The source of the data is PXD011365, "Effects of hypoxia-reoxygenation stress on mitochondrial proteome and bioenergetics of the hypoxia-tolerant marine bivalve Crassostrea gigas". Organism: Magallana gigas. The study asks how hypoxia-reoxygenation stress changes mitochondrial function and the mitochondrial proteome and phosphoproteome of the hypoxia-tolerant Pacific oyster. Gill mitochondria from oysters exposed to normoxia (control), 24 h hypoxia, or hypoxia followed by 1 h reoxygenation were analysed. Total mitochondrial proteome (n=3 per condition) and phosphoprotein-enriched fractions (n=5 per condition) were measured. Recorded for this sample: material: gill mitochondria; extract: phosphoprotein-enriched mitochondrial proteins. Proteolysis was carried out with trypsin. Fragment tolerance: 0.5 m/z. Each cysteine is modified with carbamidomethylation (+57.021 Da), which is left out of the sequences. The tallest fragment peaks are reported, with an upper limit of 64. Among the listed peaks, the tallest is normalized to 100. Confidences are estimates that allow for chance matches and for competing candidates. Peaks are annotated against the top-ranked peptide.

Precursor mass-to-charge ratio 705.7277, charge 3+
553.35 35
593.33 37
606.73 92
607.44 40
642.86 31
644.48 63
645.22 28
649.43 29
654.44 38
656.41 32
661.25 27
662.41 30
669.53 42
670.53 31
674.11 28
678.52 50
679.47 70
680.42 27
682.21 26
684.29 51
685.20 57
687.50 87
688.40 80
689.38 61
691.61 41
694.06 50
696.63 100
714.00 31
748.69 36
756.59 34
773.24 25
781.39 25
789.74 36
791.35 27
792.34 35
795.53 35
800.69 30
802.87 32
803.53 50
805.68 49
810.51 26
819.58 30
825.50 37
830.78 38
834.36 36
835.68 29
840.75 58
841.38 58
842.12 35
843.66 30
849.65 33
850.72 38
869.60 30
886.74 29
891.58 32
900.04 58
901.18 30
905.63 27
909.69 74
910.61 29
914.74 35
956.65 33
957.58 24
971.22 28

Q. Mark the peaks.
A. [(553.35, "y4"), (654.44, "y5"), (684.29, "y11^2+"), (805.68, "y13^2+"), (909.69, "y15^2+"), (682.21, "y17^3+"), (850.72, "b15^2+"), (914.74, "b16^2+"), (971.22, "b17^2+"), (905.63, "b16-H2O^2+")]

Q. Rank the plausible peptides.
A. ALIHAIESVIIDWTHQIR (0.99)

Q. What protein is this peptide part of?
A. Dynein beta chain, ciliary (CGI_10005381, K1PAG1), residues 188 to 205 (not unique: other genes encoding it, 1).

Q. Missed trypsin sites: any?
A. Missed sites: 0.

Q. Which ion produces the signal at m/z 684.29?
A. m/z 684.29 corresponds to y11^2+, i.e. the last 11 residues (SVIIDWTHQIR), charge 2+.

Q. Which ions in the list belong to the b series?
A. b15, b16 and b17.